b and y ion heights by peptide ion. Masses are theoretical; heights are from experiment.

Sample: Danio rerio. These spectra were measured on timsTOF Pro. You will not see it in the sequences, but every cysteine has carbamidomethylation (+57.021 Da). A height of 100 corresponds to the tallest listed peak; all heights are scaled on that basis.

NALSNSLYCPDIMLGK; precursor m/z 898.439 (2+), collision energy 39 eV
204.134 (rel. 5) y2
299.171 (rel. 100) b3
317.218 (rel. 54) y3
386.203 (rel. 49) b4
448.259 (rel. 22) y4
500.246 (rel. 18) b5
561.343 (rel. 57) y5
587.278 (rel. 19) b6
676.370 (rel. 16) y6
700.362 (rel. 38) b7
773.423 (rel. 21) y7
863.426 (rel. 15) b8
933.453 (rel. 23) y8
1023.456 (rel. 30) b9
1096.517 (rel. 22) y9
1209.601 (rel. 5) y10
1410.676 (rel. 11) y12
1479.661 (rel. 10) b13
1497.708 (rel. 5) y13
1610.792 (rel. 10) y14

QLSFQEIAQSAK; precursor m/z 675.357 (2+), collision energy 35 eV
218.150 (rel. 13) y2
242.150 (rel. 23) b2
305.182 (rel. 25) y3
329.182 (rel. 22) b3
433.241 (rel. 49) y4
476.250 (rel. 10) b4
504.278 (rel. 100) y5
604.309 (rel. 24) b5
617.362 (rel. 78) y6
733.352 (rel. 25) b6
746.404 (rel. 66) y7
846.436 (rel. 14) b7
874.463 (rel. 62) y8
917.473 (rel. 23) b8
1021.531 (rel. 31) y9
1108.563 (rel. 35) y10
1221.647 (rel. 18) y11

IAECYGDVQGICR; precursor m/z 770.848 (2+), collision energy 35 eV
185.128 (rel. 69) b2
314.171 (rel. 54) b3
335.150 (rel. 97) y2
448.234 (rel. 41) y3
474.202 (rel. 36) b4
505.255 (rel. 100) y4
633.314 (rel. 84) y5
637.265 (rel. 15) b5
732.382 (rel. 52) y6
809.313 (rel. 16) b7
847.409 (rel. 54) y7
904.431 (rel. 71) y8
908.382 (rel. 44) b8
1036.440 (rel. 33) b9
1067.494 (rel. 51) y9
1227.525 (rel. 62) y10
1356.567 (rel. 15) y11

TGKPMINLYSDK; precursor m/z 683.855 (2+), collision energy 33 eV
262.140 (rel. 19) y2
287.171 (rel. 57) b3
349.172 (rel. 76) y3
384.224 (rel. 55) b4
512.235 (rel. 100) y4
515.265 (rel. 23) b5
625.319 (rel. 33) y5
628.349 (rel. 49) b6
739.362 (rel. 36) y6
742.392 (rel. 29) b7
852.446 (rel. 43) y7
855.476 (rel. 19) b8
983.487 (rel. 51) y8
1018.539 (rel. 8) b9
1080.539 (rel. 50) y9
1208.634 (rel. 20) y10
1220.598 (rel. 17) b11